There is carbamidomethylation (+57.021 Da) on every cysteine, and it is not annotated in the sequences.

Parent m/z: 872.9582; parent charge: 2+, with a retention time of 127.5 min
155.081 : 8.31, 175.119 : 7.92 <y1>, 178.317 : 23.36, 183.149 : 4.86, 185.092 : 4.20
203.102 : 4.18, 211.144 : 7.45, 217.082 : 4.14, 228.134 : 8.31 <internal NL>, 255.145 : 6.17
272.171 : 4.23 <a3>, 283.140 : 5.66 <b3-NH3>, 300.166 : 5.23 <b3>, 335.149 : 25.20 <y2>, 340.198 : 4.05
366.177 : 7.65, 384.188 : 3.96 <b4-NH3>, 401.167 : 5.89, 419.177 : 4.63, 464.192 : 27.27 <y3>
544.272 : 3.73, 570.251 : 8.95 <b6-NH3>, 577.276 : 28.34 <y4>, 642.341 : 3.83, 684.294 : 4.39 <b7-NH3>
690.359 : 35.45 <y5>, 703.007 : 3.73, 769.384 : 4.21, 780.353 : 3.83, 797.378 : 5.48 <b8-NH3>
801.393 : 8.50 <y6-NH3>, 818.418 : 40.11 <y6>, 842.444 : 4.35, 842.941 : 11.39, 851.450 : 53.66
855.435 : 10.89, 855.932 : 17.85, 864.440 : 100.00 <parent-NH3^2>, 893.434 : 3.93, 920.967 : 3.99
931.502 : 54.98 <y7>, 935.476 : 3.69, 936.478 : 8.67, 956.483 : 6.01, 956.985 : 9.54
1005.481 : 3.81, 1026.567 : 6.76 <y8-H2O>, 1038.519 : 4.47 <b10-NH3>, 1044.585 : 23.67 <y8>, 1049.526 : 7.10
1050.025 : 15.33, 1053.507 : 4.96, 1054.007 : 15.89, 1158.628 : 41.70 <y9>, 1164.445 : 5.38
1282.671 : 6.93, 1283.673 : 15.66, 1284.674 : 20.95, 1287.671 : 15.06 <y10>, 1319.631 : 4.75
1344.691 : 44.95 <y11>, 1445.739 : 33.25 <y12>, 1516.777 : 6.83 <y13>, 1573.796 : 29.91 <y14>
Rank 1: [+43.0058]-KGATGENLLQLLECR (confidence 90%)
Modifications: carbamylation on the N-terminus; Formula: C72H125N23O25S; Error: +4.6 ppm; Matched intensity: 63%; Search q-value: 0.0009; Measured neutral mass: 1743.902 Da

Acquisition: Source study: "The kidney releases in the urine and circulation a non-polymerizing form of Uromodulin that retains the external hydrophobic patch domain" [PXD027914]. Experimental condition: organism: Homo sapiens; method: Orbitrap Fusion Lumos, trypsin digest, EThcD. Proteins were proteolysed with trypsin. Which fragmentation method? HCD.